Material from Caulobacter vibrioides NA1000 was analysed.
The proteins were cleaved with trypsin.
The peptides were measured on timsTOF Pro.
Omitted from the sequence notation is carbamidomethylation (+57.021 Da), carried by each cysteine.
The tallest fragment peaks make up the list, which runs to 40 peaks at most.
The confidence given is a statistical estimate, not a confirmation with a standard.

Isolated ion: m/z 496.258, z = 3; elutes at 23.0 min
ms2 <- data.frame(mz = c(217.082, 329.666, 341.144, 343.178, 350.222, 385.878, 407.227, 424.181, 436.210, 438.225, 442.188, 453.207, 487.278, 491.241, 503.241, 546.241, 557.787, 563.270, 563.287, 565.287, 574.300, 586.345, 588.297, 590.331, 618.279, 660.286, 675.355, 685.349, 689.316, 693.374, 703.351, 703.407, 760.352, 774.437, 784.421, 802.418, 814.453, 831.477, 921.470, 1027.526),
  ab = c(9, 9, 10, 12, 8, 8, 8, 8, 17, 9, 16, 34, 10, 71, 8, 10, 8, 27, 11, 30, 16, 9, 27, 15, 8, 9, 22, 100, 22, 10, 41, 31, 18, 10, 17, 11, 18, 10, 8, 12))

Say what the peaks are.
588.30 -> y6, 685.35 -> y7 +P, 343.18 -> y7^2+, 784.42 -> y8 +V, 921.47 -> y9 +H, 217.08 -> b2 +TD, 453.21 -> b4 +VH, 703.35 -> b6 +IH, 802.42 -> b7 +V, 675.36 -> a6, 341.14 -> int PDGA, 487.28 -> int VHIH

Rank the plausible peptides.
TDVHIHVPDGATPK (0.99)

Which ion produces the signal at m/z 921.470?
At m/z 921.470 the ion is y9, which denotes the last 9 residues (HVPDGATPK), charge 1+.

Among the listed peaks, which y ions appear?
y6, y7, y8 and y9.

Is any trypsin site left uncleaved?
The peptide contains none.

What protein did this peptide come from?
Lon protease (lon, B8GX12), residues 657 to 670.